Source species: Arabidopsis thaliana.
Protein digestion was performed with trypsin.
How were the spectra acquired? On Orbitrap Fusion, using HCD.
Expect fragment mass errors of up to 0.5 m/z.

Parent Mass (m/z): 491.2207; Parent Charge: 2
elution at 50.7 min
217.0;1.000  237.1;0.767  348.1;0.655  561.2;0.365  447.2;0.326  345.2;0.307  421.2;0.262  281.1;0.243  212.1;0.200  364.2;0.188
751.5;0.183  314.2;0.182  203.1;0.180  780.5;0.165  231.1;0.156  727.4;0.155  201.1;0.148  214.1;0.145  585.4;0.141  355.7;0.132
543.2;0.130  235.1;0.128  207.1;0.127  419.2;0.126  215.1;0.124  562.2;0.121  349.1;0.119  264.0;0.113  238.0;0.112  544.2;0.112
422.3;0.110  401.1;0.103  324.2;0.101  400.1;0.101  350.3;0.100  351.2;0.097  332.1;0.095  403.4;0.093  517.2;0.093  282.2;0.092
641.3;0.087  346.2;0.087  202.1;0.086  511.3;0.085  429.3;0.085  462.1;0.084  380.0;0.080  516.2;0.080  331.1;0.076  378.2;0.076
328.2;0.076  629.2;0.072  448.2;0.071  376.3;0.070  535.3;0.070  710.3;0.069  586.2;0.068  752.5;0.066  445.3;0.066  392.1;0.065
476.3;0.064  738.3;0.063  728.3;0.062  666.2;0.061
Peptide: SEMVNPSFA (99%)
PTMs: none; Chemical formula: C42H64N10O15S; Theoretical neutral mass: 980.4273 Da; Share of listed intensity explained: 43%; Residues the ladder does not order: S1-E2, F8-A9
Assignments: 217.0: b2 | 237.1: y2 | 324.2: y3 | 331.1: b3-NH3 | 348.1: b3 | 421.2: y4 | 429.3: b4-H2O | 447.2: b4 | 448.2: b4+i | 517.2: y5-H2O | 535.3: y5 | 543.2: b5-H2O | 561.2: b5 | 562.2: b5+i | 641.3: b6-NH3